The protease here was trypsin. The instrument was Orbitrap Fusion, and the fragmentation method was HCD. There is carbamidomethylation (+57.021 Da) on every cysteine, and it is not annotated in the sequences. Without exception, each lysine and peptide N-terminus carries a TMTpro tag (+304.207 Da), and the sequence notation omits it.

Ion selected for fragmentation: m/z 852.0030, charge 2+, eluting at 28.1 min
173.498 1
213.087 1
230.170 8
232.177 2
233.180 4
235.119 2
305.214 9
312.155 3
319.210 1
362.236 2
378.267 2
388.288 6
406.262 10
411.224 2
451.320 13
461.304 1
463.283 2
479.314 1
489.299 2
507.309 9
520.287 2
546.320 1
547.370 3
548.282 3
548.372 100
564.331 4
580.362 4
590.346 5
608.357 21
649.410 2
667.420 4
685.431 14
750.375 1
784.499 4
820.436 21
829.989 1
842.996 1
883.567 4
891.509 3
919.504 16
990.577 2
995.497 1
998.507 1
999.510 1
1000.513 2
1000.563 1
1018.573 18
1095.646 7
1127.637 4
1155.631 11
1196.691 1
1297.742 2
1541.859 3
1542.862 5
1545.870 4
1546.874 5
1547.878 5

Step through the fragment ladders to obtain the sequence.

The neutral mass calculated from the precursor m/z 852.0030 and charge 2+ is 1701.991 Da.

y ions in order from the C-terminus, measured from water plus a proton (19.018):
y1 451.320: +432.302 = K(+304.21)
y2 548.372: +97.052 = P
y3 685.431: +137.059 = H
y4 784.499: +99.068 = V
y5 883.567: +99.068 = V
y7 1095.646: +212.079 = maybe D + P; order not shown
y8 1196.691: +101.045 = T
y9 1297.742: +101.051 = T
Gap from the last y ion to MH+: 405.26 = T with the terminal +304.21

With a proton (1.007) as the starting point, the b ladder from the N-terminus reads:
b1 406.262: +405.255 = T with the terminal +304.21
b2 507.309: +101.047 = T
b3 608.357: +101.048 = T
b5 820.436: +212.079 = maybe D + P; order not shown
b6 919.504: +99.068 = V
b7 1018.573: +99.069 = V
b8 1155.631: +137.058 = H
Mass difference, last b ion to MH+ minus H2O: 529.36 = maybe K(+304.21) + P; order not shown

These steps get as far as TTT(212.079 Da)VVHPK, leaving the gaps open.

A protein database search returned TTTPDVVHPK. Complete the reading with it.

212.079: PD, 212.080 by calculation
The whole peptide comes to 1701.991 Da, against 1701.991 measured.

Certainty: very strong
Peak annotations:
internal PD: 213.087
internal HP: 235.119
intact tag: 305.214
internal PDV: 312.155
a1: 378.267
b1: 406.262
internal PDVV: 411.224
y1: 451.320
a2: 479.314
b2-18: 489.299
b2: 507.309
internal PDVVH: 548.282
y2: 548.372
a3: 580.362
b3-18: 590.346
b3: 608.357
y3-18: 667.420
y3: 685.431
y4: 784.499
b5: 820.436
precursor-18^2+: 842.996
y5: 883.567
a6: 891.509
b6: 919.504
a7: 990.577
b7-18: 1000.563
b7: 1018.573
y7: 1095.646
a8: 1127.637
b8: 1155.631
y8: 1196.691
y9: 1297.742